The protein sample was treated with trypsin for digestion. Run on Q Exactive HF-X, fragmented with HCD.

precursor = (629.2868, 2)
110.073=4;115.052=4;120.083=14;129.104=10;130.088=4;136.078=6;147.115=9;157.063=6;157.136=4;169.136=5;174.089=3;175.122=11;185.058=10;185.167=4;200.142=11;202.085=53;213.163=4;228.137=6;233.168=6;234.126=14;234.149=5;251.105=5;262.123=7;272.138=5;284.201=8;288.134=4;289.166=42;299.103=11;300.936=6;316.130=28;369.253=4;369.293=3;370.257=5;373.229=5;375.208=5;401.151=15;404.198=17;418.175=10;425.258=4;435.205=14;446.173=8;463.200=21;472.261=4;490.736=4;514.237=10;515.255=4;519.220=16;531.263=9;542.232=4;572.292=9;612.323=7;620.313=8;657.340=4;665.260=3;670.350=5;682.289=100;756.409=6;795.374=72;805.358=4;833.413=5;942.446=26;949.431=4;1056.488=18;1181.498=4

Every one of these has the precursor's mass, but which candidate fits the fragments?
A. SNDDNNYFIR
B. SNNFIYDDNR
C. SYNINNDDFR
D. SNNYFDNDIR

Choice B (SNNFIYDDNR). Matches (b and y ions) = 3 for A, 10 for B, 2 for C and 5 for D.

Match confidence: 0.99
Identified fragments: y1 = 175.122, y2 = 289.166, y3 = 404.198, y4 = 519.220, y5 = 682.289, y6 = 795.374, y7 = 942.446, y8 = 1056.488, b2 = 202.085, b3 = 316.130, b4 = 463.200, y2-NH3 = 272.138, y5-NH3 = 665.260, b2-NH3 = 185.058, b3-NH3 = 299.103, b4-NH3 = 446.173, a2 = 174.089, a3 = 288.134, a4 = 435.205, internal NF-CO = 234.126, internal NF = 262.123, internal NFI = 375.208, imm(F) = 120.083, imm(Y) = 136.078